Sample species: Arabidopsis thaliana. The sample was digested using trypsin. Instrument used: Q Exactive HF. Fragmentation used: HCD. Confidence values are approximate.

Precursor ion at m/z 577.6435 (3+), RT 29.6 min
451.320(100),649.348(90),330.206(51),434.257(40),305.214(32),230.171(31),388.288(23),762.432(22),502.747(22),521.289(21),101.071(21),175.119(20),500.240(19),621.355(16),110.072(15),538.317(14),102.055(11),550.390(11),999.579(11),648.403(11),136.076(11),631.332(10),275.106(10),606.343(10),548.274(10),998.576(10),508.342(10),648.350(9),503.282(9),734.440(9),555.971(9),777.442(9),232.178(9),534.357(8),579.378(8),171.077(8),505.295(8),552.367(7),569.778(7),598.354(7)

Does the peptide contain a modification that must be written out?
Yes - a TMTpro tag on the N-terminus, oxidation on M8 and a TMTpro tag on K9.

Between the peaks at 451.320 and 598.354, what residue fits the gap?
Subtraction gives 147.034, which matches the residue mass of methionine (M) with oxidation (147.035).

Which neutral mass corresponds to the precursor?
Mass (neutral) 1729.909 Da, computed as (m/z − 1.00728) × 3.

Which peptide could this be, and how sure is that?
(+304.21)-ESQIQENM(+15.99)K(+304.21)
Confidence: almost certain, 99%

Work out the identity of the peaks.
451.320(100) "y1+",649.348(90) "b3+",330.206(51) "n/a",434.257(40) "b1+",305.214(32) "tag ion",230.171(31) "n/a",388.288(23) "n/a",762.432(22) "b4+",502.747(22) "n/a",521.289(21) "b2+",101.071(21) "Imm-Q",175.119(20) "n/a",500.240(19) "n/a",621.355(16) "a3+",110.072(15) "n/a",538.317(14) "n/a",102.055(11) "Imm-E",550.390(11) "n/a",999.579(11) "n/a",648.403(11) "y3-CH4SO+",136.076(11) "n/a",631.332(10) "b3-H2O+",275.106(10) "n/a",606.343(10) "n/a",548.274(10) "n/a",998.576(10) "n/a",508.342(10) "n/a",648.350(9) "n/a",503.282(9) "b2-H2O+",734.440(9) "a4+",555.971(9) "n/a",777.442(9) "y4-CH4SO+",232.178(9) "n/a",534.357(8) "y2-CH4SO+",579.378(8) "n/a",171.077(8) "n/a",505.295(8) "n/a",552.367(7) "n/a",569.778(7) "n/a",598.354(7) "y2+"

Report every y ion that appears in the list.
y1 and y2.

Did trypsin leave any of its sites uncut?
Zero missed sites.